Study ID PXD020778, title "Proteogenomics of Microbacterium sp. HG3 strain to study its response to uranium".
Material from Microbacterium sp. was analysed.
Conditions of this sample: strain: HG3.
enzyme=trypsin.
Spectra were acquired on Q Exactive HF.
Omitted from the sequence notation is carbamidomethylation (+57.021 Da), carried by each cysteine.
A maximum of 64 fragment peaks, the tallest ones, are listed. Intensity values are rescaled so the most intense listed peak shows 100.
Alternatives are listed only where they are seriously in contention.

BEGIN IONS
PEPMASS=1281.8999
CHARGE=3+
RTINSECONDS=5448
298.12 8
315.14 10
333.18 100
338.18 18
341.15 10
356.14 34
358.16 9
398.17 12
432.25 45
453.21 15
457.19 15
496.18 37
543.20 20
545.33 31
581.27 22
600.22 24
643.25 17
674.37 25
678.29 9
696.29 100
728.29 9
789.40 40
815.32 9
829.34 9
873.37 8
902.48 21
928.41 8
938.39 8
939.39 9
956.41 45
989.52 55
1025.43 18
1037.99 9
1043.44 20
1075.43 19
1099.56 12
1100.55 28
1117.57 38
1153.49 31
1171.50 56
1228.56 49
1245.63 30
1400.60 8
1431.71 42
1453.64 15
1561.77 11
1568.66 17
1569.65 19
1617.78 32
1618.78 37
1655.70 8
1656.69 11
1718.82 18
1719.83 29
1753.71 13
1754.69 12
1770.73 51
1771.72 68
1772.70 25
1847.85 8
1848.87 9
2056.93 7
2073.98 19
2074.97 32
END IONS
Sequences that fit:
#1 TVHDQDPYSQGPQDSDPEETGEWQQSLDELVDAK 0.99
Calculated mass: 3842.6667 Da | Precursor mass error: +2.9 ppm | Share of listed intensity explained: 78% | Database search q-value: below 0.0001 | Observed mass: 3842.678 Da | Order taken from the database: T1-H3, P7-Y8, G11-Q13, P17-E19, G21-E22, D32-K34
Marked peaks:
* 333.18 = y3
* 338.18 = b3
* 341.15 = internal-QDP
* 356.14 = internal-PEE
* 358.16 = internal-LDE
* 398.17 = internal-GPQD
* 432.25 = y4
* 453.21 = b4
* 457.19 = internal-PEET
* 496.18 = internal-HDQD
* 543.20 = internal-PQDSD
* 545.33 = y5
* 581.27 = b5
* 643.25 = internal-PEETGE
* 674.37 = y6
* 678.29 = b6-H2O
* 696.29 = b6
* 789.40 = y7
* 902.48 = y8
* 928.41 = a8
* 939.39 = b8-NH3
* 956.41 = b8
* 989.52 = y9
* 1025.43 = b9-H2O
* 1043.44 = b9
* 1099.56 = y10-H2O
* 1100.55 = y10-NH3
* 1117.57 = y10
* 1153.49 = b10-H2O
* 1171.50 = b10
* 1245.63 = y11
* 1431.71 = y12
* 1453.64 = b13
* 1568.66 = b14
* 1617.78 = y14
* 1618.78 = y14 M+1
* 1655.70 = b15
* 1718.82 = y15
* 1719.83 = y15 M+1
* 1770.73 = b16
* 2056.93 = y18-NH3
* 2073.98 = y18
* 2074.97 = y18 M+1